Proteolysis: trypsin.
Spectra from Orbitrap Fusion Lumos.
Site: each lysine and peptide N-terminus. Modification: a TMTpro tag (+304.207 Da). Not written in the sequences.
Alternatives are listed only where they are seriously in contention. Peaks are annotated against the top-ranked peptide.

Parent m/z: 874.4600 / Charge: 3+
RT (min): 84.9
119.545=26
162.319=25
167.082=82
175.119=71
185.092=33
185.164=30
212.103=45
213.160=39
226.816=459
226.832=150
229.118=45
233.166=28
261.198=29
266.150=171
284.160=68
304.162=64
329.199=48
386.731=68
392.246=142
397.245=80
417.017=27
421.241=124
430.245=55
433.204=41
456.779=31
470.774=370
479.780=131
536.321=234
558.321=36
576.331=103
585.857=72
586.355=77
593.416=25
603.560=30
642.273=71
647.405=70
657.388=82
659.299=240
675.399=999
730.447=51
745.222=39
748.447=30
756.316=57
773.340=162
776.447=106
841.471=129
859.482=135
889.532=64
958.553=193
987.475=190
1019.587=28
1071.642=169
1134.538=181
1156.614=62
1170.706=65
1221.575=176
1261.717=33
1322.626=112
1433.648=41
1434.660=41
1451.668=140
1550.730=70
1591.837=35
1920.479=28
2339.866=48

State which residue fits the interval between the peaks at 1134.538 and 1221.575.
That is a gap of 87.037, so it matches serine (S) (residue mass 87.032).

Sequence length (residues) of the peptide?
Length: 21 residues.

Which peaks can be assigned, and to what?
* 175.119 = y1 +R
* 304.162 = y2 +E
* 433.204 = y3 +E
* 659.299 = y5 +PE
* 773.340 = y6 +N
* 987.475 = y8 +IT
* 1134.538 = y9 +F
* 1221.575 = y10 +S
* 1322.626 = y11 +T
* 1451.668 = y12 +E
* 1550.730 = y13 +V
* 392.246 = b1 +S
* 576.331 = b3 +PS
* 675.399 = b4 +V
* 859.482 = b6 +PS
* 958.553 = b7 +V
* 1071.642 = b8 +L
* 1170.706 = b9 +V
* 642.273 = y5-NH3
* 756.316 = y6-NH3
* 1433.648 = y12-H2O
* 558.321 = b3-H2O
* 657.388 = b4-H2O
* 841.471 = b6-H2O
* 647.405 = a4
* 167.082 = int. PS-H2O
* 185.092 = int. PS
* 185.164 = int. VL-CO
* 212.103 = int. NP
* 213.160 = int. VL
* 229.118 = int. VE
* 266.150 = int. PSV-H2O
* 284.160 = int. PSV
* 397.245 = int. PSVL
* 1434.660 = y12-H2O iso1

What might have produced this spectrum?
  SPSVPSVLVETSFITNPEEER | confident

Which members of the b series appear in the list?
b1, b3, b4, b6, b7, b8 and b9.

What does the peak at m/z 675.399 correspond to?
The identity of the m/z 675.399 peak is b4: the first 4 residues (SPSV), charge 1+.